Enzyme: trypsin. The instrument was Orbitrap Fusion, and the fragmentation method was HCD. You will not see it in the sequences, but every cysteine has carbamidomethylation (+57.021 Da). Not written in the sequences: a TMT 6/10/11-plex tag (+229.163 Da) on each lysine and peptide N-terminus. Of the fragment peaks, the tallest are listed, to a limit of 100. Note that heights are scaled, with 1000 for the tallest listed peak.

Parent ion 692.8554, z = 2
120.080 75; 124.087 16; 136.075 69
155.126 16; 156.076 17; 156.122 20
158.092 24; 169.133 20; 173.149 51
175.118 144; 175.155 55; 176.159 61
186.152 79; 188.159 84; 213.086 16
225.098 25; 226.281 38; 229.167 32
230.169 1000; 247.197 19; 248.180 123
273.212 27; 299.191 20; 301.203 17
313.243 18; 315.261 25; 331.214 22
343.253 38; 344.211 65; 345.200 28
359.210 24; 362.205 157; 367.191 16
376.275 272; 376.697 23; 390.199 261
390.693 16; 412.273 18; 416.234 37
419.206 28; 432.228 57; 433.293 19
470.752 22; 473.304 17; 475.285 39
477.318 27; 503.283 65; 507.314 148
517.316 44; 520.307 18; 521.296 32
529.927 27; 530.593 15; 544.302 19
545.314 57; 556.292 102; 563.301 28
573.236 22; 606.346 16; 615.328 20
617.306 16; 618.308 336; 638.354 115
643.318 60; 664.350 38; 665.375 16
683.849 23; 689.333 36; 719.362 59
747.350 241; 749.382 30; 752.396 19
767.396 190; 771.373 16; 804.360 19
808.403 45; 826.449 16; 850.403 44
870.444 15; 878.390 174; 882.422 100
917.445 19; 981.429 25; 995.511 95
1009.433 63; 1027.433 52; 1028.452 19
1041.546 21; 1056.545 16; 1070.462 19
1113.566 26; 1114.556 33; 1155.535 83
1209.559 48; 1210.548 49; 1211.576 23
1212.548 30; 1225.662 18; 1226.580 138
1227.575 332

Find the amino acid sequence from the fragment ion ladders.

Since the precursor at m/z 692.8554 has charge 2+, its neutral mass is 1383.696 Da.

y series from the C-terminal end, starting value H2O + H+ (19.018):
y1 376.275: +357.257 = K(+229.16)
y2 507.314: +131.039 = M
y3 638.354: +131.040 = M
y4 767.396: +129.042 = E
y5 882.422: +115.026 = D
y6 995.511: +113.089 = L/I
Subtract the last y ion from the whole peptide (MH+): 389.19 = C(+57.02) with the terminal +229.16

b ladder, starting at 1.007 for a proton, read from the N-terminus:
b1 390.199: +389.192 = C(+57.02) with the terminal +229.16
b2 503.283: +113.084 = L/I
b3 618.308: +115.025 = D
b4 747.350: +129.042 = E
b5 878.390: +131.040 = M
b6 1009.433: +131.043 = M
Between the last b ion and the whole peptide (MH+ - H2O): 357.26 = K(+229.16)

Match: CLDEMMK, calculated mass 1383.697 Da. The steps do not tell L from I, so the letters chosen there are not shown by the ladders.

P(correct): 99%
Peak annotations:
230.169 → tag ion
618.308 → b3
376.275 → y1
390.199 → b1
747.350 → b4
767.396 → y4
878.390 → b5
362.205 → a1
507.314 → y2
638.354 → y3
882.422 → y5
995.511 → y6
503.283 → b2
1009.433 → b6
475.285 → a2
749.382 → y4-H2O
683.849 → parent-H2O(2+)